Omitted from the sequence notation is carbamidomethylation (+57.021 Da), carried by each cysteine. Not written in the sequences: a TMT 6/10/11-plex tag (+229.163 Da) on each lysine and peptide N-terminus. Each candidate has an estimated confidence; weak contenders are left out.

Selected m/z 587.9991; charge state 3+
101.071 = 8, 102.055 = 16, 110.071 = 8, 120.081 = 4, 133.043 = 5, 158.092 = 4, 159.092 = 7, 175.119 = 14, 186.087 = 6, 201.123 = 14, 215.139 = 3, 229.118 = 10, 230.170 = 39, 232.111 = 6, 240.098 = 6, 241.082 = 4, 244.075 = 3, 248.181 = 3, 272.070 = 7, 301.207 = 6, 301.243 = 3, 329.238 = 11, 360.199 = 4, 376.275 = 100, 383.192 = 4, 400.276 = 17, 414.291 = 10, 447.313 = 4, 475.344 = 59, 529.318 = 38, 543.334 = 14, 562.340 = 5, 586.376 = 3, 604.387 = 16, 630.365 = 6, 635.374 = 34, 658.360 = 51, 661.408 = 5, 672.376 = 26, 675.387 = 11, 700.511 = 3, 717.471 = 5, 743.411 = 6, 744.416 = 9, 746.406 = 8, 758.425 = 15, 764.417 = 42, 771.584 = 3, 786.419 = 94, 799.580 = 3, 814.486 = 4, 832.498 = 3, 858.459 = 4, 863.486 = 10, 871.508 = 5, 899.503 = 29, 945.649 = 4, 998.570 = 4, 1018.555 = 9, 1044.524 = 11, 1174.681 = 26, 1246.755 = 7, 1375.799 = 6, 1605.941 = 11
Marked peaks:
ion	m/z
y1	376.275
y2	475.344
y3	635.374
y4	764.417
y5	863.486
b1	329.238
b2	400.276
b3	529.318
b4	658.360
b5	786.419
b6	899.503
b7	998.570
y4-H2O	746.406
a1	301.243
a4	630.365
a5	758.425
a6	871.508
int(VE-CO)	201.123
int(VE)	229.118
immonium Q	101.071
immonium E	102.055
immonium C(cam)	133.043
intact tag	230.170
Proposed peptides:
* VAEEQLVECVK (0.99)
Formula: C71[13C]8H134N16[15N]2O24S; Monoisotopic mass: 1760.9748 Da; Share of listed intensity explained: 68%; Cleavages seen: 10 of 10; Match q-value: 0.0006; Protein match: Plasmalemma vesicle-associated protein (PLVAP, Q9BX97); Position in protein: 192-202; Neutral mass: 1760.975 Da; Residues whose order the peaks leave open: none

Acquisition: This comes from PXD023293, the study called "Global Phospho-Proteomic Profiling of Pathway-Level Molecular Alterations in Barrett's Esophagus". Species of origin: Homo sapiens. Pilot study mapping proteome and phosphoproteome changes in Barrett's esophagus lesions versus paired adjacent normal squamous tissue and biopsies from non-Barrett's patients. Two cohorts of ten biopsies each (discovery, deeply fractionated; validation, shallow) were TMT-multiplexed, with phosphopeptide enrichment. Sample conditions: material: esophageal biopsy; multiplexed: Barrett's esophagus, paired adjacent normal and non-Barrett's control biopsies. The digesting enzyme was trypsin. The measurements were made on Q Exactive HF-X. These are deconvoluted peaks, so an ion of higher charge, the precursor included, can appear at its 1+ m/z.